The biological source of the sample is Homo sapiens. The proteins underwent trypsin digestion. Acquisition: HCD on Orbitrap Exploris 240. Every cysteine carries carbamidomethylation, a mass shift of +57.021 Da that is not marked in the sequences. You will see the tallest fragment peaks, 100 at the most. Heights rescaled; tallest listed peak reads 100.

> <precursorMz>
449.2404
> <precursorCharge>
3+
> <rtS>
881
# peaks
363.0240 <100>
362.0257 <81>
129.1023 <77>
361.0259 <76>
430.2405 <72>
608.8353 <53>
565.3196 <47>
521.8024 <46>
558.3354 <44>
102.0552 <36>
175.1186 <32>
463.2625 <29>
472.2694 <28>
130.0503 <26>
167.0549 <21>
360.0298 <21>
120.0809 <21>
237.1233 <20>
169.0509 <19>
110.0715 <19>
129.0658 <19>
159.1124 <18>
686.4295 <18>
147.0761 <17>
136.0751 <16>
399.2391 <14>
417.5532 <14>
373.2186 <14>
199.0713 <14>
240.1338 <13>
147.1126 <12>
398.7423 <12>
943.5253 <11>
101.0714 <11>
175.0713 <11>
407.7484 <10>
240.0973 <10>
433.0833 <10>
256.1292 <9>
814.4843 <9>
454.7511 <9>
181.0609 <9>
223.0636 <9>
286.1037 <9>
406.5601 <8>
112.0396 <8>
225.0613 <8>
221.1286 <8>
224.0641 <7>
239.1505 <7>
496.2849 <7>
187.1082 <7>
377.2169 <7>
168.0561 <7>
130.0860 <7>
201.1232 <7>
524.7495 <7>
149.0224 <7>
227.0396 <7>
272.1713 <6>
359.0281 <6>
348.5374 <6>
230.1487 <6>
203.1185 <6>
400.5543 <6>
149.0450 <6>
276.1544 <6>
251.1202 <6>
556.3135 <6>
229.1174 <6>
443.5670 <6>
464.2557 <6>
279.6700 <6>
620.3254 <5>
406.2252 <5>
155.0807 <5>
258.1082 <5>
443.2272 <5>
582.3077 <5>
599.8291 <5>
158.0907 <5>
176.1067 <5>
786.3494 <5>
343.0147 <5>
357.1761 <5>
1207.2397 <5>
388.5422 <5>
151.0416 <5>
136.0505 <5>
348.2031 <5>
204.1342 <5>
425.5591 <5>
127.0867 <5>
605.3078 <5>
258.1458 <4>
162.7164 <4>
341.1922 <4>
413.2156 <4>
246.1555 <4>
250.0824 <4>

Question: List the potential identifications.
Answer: [+42.0106]-SSSVEQKKGPTR
Probability correct: 99%
Could also be: none in contention

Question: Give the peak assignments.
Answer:
430.2405,y4
608.8353,y11(2+)
565.3196,y10(2+)
521.8024,y9(2+)
558.3354,y5
102.0552,a1
175.1186,y1
463.2625,y8-H2O(2+)
472.2694,y8(2+)
130.0503,b1
686.4295,y6
399.2391,y7-NH3(2+)
373.2186,y3
199.0713,b2-H2O
398.7423,y7-H2O(2+)
943.5253,y8
101.0714,imm(Q)
407.7484,y7(2+)
256.1292,int GPT
814.4843,y7
286.1037,b3-H2O
377.2169,y10(3+)
348.5374,y9(3+) M+1
556.3135,y10-H2O(2+)
443.5670,p-NH3(3+)
279.6700,y5(2+)
406.2252,y11(3+)
599.8291,y11-H2O(2+)
158.0907,y1-NH3
357.1761,int VEQ
348.2031,y9(3+)
413.2156,y4-NH3